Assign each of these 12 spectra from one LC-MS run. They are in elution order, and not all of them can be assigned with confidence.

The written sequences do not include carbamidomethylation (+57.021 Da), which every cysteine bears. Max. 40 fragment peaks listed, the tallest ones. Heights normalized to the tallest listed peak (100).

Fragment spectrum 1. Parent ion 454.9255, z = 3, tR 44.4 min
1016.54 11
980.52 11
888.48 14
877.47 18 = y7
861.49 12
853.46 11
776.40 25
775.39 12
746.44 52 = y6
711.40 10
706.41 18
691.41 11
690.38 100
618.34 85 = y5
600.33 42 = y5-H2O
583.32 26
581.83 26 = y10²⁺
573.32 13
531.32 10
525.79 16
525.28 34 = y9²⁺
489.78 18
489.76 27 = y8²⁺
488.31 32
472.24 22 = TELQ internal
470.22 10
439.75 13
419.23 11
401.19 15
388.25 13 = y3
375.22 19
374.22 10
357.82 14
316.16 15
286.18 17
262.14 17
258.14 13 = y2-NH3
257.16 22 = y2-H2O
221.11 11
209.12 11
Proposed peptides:
1. SLLATMKTELQK | 99%
Bonds covered: 7 of 11; Protein match: Desmoplakin (DSP, P15924); Protein positions: 823-834; Taxon: Homo sapiens; Precursor neutral mass: 1361.755 Da

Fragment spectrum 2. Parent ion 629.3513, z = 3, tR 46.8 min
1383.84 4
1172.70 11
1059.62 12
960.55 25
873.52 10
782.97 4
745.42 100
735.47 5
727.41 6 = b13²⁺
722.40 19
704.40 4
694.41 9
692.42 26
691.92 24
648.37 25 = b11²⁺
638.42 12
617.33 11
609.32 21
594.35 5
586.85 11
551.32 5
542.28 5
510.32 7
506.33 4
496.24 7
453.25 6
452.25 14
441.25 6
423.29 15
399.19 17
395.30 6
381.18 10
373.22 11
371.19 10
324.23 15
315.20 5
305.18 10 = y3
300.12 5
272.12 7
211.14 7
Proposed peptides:
1. LMARQRPVMLVGTAGTGK | 60%
Precursor neutral mass: 1885.032 Da

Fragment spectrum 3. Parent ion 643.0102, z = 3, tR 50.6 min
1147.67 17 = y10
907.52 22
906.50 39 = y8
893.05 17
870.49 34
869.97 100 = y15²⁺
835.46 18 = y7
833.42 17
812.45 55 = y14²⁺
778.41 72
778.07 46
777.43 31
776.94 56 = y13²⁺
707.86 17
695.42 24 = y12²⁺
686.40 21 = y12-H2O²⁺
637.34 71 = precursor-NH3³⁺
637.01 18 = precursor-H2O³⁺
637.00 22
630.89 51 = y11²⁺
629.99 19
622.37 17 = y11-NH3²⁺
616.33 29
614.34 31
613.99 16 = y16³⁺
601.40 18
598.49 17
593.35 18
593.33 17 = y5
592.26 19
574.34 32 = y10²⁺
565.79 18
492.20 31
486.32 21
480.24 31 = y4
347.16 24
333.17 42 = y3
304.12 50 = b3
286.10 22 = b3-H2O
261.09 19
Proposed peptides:
1. STDAYELKIANKLFGEK | 99%
Bonds covered: 12 of 16; Precursor neutral mass: 1926.009 Da

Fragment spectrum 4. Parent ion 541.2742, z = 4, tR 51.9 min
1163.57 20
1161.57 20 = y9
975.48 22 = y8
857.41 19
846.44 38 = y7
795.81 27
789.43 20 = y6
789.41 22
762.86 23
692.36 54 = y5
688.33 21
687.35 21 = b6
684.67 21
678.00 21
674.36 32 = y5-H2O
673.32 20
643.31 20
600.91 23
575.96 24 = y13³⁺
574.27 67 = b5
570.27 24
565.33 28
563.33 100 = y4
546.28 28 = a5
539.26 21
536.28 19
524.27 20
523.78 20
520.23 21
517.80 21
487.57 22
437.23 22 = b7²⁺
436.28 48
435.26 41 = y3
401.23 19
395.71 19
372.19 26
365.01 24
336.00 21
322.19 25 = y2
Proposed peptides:
1. LGEHHLWKWEGPEQLFR | 99%
Bonds covered: 12 of 16; Protein match: Kallikrein-9 (KLK9, Q9UKQ9); Protein positions: 73-89; Taxon: Homo sapiens; Precursor neutral mass: 2161.068 Da

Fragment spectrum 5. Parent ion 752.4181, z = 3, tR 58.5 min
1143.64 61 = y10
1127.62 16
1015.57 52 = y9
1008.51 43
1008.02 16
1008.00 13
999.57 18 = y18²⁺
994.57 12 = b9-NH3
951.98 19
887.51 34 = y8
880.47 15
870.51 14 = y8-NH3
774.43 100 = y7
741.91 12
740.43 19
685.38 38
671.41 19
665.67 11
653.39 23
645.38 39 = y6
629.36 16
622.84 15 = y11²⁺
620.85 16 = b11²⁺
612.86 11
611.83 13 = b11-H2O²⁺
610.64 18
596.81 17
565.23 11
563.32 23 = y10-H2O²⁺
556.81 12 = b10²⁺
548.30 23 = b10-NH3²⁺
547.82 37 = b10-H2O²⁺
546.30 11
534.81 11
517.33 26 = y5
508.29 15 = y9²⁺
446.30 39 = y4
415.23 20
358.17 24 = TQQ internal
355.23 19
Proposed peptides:
1. EQAIKITNLTQQLEQASIVK | 90%
Bonds covered: 9 of 19; Protein match: Desmoplakin (DSP, P15924); Protein positions: 1607-1626; Taxon: Homo sapiens; Precursor neutral mass: 2254.232 Da

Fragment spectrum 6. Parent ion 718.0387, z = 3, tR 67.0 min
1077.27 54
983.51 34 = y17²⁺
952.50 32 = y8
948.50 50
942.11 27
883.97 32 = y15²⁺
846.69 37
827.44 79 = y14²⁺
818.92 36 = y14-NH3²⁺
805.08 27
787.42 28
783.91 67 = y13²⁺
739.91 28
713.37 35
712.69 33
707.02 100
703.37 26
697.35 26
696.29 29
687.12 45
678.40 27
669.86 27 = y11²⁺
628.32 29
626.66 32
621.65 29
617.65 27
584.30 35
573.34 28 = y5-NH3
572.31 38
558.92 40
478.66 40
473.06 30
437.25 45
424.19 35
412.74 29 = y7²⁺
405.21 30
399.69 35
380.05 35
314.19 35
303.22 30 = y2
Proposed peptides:
1. WAQLSEVLSWQFSSVTKR | 90%
Bonds covered: 8 of 17; Protein match: Signal transducer and activator of transcription 1-alpha/beta (STAT1, P42224); Protein positions: 495-512; Taxon: Homo sapiens; Precursor neutral mass: 2151.094 Da

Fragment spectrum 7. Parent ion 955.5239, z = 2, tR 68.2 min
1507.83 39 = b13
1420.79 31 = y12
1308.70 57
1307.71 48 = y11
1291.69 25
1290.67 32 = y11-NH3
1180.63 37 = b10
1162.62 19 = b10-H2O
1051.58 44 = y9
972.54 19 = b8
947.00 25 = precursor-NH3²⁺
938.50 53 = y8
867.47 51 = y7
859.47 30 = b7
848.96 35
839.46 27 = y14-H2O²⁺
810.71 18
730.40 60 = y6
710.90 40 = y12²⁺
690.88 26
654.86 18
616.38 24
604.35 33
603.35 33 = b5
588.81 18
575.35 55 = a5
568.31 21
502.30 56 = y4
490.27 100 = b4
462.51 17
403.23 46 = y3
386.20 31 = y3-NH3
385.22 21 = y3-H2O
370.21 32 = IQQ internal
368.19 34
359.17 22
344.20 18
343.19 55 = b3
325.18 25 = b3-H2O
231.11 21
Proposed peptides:
1. TLQFIQQLAHDLVQQK | 99%
Bonds covered: 9 of 15; Protein match: Zinc finger ZZ-type and EF-hand domain-containing protein 1 (ZZEF1, O43149); Protein positions: 736-751; Taxon: Homo sapiens; Precursor neutral mass: 1909.033 Da

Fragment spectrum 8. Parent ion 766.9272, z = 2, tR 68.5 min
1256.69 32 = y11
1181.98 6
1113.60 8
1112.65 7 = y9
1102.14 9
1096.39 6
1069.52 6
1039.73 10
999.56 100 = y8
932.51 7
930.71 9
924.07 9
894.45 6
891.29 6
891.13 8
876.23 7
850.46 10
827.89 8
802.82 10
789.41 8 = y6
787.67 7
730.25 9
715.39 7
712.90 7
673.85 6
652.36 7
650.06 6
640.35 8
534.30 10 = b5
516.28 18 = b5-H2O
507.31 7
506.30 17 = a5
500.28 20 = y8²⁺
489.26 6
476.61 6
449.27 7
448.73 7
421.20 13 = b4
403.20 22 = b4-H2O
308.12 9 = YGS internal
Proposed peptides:
1. LYGSLPLCVLLER | 90%
Bonds covered: 4 of 12; Protein match: CAAX prenyl protease 2 (RCE1, Q9Y256); Protein positions: 307-319; Taxon: Homo sapiens; Precursor neutral mass: 1531.840 Da

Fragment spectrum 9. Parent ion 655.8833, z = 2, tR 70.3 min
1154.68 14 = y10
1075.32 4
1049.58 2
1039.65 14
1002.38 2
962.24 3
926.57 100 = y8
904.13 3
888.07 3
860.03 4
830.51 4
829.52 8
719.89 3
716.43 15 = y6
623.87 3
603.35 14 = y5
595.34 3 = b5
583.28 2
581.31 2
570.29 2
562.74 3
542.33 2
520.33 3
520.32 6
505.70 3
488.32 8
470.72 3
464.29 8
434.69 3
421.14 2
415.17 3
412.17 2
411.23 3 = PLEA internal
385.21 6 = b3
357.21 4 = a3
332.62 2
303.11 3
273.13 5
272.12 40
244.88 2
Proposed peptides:
1. RPMLPLEAQKK | 35%
2. RPMPLLEAQKK | 30%
Precursor neutral mass: 1309.752 Da

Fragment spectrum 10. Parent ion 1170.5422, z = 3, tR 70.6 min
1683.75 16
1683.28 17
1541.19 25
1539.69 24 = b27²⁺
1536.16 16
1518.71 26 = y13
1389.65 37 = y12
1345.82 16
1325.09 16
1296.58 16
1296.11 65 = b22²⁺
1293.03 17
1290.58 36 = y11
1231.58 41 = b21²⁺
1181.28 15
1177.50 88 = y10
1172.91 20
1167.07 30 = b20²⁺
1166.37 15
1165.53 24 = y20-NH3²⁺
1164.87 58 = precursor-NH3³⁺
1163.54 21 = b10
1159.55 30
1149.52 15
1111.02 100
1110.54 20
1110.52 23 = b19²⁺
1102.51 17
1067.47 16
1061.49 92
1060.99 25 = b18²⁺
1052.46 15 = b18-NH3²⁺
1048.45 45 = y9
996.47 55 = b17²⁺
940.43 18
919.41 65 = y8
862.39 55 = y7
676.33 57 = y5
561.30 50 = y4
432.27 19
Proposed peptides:
1. YQAGREDELTITEGEWLEVIEEGDADEWVK | 90%
Bonds covered: 11 of 29; Protein match: F-BAR and double SH3 domains protein 1 (FCHSD1, Q86WN1); Protein positions: 479-508; Taxon: Homo sapiens; Precursor neutral mass: 3508.605 Da

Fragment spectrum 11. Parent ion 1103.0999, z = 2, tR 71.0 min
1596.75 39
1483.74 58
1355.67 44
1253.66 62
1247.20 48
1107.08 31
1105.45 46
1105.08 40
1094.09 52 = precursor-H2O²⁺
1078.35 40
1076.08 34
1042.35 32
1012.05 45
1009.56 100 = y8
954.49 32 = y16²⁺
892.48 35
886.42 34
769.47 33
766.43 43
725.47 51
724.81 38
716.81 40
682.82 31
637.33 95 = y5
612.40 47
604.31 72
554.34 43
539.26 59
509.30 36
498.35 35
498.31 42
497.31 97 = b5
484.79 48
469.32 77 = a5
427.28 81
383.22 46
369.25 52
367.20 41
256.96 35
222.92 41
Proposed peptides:
1. ALLQAILQTEDMLKVYEAR | 60%
Precursor neutral mass: 2204.185 Da

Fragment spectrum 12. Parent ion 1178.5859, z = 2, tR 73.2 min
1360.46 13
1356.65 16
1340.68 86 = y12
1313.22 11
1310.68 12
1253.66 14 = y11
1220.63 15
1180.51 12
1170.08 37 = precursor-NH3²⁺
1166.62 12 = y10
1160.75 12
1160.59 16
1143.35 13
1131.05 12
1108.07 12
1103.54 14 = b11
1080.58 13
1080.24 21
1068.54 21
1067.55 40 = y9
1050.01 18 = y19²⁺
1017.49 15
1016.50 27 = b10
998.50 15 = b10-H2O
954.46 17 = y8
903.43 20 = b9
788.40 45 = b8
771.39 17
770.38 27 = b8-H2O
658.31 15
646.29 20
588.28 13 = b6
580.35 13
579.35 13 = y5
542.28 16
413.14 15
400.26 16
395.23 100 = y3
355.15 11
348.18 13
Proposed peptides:
1. GSLLGCSIDISSVLDMEAITFK | 99%
Bonds covered: 11 of 21; Protein match: Calpain-1 catalytic subunit (CAPN1, P07384); Protein positions: 245-266; Taxon: Homo sapiens; Precursor neutral mass: 2355.157 Da

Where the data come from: In terms of species, the sample is from Homo sapiens. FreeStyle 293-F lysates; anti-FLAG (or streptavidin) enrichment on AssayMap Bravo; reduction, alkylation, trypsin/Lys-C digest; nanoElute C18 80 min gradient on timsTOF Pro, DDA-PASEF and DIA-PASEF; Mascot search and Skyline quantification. The sample: strain: FreeStyle 293-F; material: cells; treatment: vehicle (DMSO); time: 10 min. The proteins were cleaved with trypsin.